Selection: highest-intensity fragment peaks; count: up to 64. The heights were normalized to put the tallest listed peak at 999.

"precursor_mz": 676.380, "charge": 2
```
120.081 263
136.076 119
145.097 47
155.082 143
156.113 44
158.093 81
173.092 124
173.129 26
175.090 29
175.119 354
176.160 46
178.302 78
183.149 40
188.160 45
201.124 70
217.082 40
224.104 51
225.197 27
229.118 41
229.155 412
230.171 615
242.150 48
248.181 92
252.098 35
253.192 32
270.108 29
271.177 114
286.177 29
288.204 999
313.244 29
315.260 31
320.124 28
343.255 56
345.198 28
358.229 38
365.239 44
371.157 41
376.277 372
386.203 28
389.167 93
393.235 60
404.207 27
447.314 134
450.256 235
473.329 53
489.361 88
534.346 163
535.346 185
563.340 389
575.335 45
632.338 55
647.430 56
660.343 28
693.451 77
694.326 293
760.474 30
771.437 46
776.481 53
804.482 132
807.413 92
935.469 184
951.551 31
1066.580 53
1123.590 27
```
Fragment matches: 229.155 y2 +PL | 286.177 y3 +G | 393.235 b1 +(tmt)-Y | 450.256 b2 +G | 563.340 b3 +I | 804.482 b5 +LQ | 951.551 b6 +F | 1066.580 b7 +D | 1123.590 b8 +G | 365.239 a1 | 535.346 a3 | 270.108 internal-DGP | 320.124 internal-FDG | 120.081 F immonium | 136.076 Y immonium | 230.171 cleaved tag
Peptide matches:
#1 (tmt)-YGILQFDGPL (prob. 0.99)
Elemental formula: C62[13C]4H99N12[15N]O17
Intensity explained: 36%
Backbone bonds with an ion: 7 of 9
Protein match: Damage-control phosphatase ARMT1 (Armt1, A6H630)
Organism: Mus musculus
Measured neutral mass: 1350.745 Da

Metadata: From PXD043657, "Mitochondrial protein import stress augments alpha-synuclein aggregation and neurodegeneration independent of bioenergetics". Biological source: Mus musculus. Recorded for this sample: material: spinal cord, Triton X-100 insoluble fraction; extract: 0.5% Triton X-100 insoluble fraction. Protease: trypsin. MS/MS acquired on Orbitrap Fusion Lumos.